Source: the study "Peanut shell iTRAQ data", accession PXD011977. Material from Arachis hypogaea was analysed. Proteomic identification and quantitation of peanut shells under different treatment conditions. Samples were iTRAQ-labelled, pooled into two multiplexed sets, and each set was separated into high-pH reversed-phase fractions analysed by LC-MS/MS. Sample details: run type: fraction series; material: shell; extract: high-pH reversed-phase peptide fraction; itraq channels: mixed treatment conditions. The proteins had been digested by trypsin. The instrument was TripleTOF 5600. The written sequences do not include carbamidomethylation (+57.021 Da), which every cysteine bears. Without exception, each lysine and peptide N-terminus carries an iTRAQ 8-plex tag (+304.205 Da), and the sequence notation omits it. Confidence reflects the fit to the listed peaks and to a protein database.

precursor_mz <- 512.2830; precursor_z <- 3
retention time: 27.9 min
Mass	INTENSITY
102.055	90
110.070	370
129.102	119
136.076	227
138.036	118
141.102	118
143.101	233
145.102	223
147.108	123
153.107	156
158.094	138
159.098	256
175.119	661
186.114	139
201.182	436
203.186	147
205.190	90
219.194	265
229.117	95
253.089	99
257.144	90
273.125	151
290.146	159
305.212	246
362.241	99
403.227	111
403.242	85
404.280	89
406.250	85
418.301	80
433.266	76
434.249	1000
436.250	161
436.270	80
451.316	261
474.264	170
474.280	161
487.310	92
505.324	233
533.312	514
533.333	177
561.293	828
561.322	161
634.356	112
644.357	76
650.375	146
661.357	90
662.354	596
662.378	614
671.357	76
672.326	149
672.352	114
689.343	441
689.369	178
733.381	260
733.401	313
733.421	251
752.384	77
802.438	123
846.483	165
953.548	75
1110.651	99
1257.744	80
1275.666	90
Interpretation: EVEALQSALDR
Estimated probability: 0.99
PTMs: only the fixed ones
Formula: C58[13C]7H111N18[15N]O23
Calculated mass: 1533.8305 Da
Mass error: -2.2 ppm
Intensity explained: 42%
Bond coverage: 10 of 10
Observed mass: 1533.827 Da
Fragment annotation:
434.249 → b1
561.293 → y5
175.119 → y1
662.378 → b3
733.401 → b4
305.212 → cleaved tag
505.324 → a2
689.369 → y6
533.333 → b2
474.264 → y4
846.483 → b5
290.146 → y2
273.125 → y2-NH3
672.326 → y6-NH3
158.094 → y1-NH3
802.438 → y7
403.227 → y3
102.055 → E immonium
671.357 → y6-H2O
644.357 → b3-H2O